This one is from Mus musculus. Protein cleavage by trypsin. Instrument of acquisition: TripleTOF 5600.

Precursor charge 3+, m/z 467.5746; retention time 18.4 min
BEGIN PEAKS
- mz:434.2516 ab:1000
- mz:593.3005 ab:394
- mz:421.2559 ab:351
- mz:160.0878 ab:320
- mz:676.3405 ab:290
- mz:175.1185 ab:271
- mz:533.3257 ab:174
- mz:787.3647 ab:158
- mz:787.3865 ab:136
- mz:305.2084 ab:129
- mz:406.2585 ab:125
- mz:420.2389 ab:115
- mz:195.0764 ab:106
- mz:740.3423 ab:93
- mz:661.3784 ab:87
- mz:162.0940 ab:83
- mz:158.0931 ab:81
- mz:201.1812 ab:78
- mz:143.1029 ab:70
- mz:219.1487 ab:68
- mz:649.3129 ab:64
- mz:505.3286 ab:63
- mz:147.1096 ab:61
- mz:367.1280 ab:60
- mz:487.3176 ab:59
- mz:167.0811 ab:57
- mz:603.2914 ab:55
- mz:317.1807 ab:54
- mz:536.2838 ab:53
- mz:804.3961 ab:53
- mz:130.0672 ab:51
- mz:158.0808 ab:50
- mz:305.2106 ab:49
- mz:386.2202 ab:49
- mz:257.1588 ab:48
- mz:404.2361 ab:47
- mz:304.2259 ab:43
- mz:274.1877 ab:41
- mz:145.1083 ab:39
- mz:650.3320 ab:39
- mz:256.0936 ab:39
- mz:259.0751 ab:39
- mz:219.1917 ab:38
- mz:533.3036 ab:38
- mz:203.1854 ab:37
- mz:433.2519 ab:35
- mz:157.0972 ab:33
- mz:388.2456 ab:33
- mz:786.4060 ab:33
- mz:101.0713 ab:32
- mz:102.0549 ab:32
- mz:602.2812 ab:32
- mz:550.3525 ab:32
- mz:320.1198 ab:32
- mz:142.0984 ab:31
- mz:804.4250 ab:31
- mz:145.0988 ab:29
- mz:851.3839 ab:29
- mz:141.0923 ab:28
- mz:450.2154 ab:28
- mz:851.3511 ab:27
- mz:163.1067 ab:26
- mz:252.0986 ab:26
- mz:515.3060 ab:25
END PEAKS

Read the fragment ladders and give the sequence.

Converting the precursor at m/z 467.5746 (3+) to neutral mass gives 1399.702 Da.

From the C-terminus, the y series, with water plus one proton (19.018) as its origin:
y1 175.1185: +156.1007 = R
y2 274.1877: +99.0692 = V
y3 421.2559: +147.0682 = F
y4 536.2838: +115.0279 = D
y5 593.3005: +57.0167 = G
y6 740.3423: +147.0418 = M(+15.99)
Beyond the last y ion, up to the whole peptide (MH+): 660.37 = a stretch of undetermined residues

The b series goes from the N-terminus, and its starting value is a proton (1.007):
b1 434.2516: +433.2443 = E with the terminal +304.21
b2 533.3257: +99.0741 = V
b3 661.3784: +128.0527 = Q

Sequence matched: [+304.2054]-EVQM[+15.9949]GDFVR (theoretical mass 1399.707 Da).

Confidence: 0.99
Assignments: 101.0713 is imm(Q); 102.0549 is imm(E); 158.0931 is y1-NH3+; 175.1185 is y1+; 257.1588 is y2-NH3+; 274.1877 is y2+; 305.2106 is tag ion; 404.2361 is y3-NH3+; 406.2585 is a1+; 421.2559 is y3+; 434.2516 is b1+; 505.3286 is a2+; 515.3060 is b2-H2O+; 533.3257 is b2+; 536.2838 is y4+; 593.3005 is y5+; 661.3784 is b3+; 676.3405 is y6-CH4SO+; 740.3423 is y6+; 804.3961 is y7-CH4SO+; 851.3839 is y7-NH3+